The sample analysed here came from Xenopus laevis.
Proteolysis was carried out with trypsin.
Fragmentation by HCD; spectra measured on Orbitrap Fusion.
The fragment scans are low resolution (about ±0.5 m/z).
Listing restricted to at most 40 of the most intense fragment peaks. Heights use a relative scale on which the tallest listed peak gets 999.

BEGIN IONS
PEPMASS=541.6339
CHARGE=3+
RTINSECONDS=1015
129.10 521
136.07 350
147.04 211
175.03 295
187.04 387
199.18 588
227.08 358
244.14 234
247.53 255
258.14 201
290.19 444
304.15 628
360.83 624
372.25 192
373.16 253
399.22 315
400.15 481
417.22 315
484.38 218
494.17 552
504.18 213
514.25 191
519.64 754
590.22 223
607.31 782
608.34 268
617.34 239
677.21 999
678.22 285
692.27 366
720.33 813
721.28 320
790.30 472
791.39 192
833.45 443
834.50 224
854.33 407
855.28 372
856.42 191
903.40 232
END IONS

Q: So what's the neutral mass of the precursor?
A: 1621.880 Da, which is the difference m/z − 1.00728 multiplied by 3.

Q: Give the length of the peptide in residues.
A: Peptide length = 14 residues.

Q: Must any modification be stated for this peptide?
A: No modifications to list.

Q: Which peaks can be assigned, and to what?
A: 677.21 is y6 | 720.33 is b6 | 607.31 is b5 | 304.15 is b5^2+ | 360.83 is b6^2+ | 494.17 is b4 | 129.10 is y1-H2O | 790.30 is y7 | 833.45 is b7 | 721.28 is b6 13C | 417.22 is b7^2+ | 678.22 is y6 13C | 608.34 is b5 13C | 247.53 is b4^2+ | 373.16 is y3-NH3 | 617.34 is b11^2+ | 244.14 is y2-H2O | 903.40 is y8 | 834.50 is b7 13C | 590.22 is y5 | 147.04 is y1 | 791.39 is y7 13C

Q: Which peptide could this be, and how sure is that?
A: ARHEILLISAEQDK
Estimated confidence: 99%

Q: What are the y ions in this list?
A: y1, y5, y6, y7 and y8.

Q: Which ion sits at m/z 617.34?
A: m/z 617.34 is assigned as b11^2+, that is, the first 11 residues (ARHEILLISAE), charge 2+.

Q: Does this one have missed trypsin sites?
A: 1, C-terminal to R2.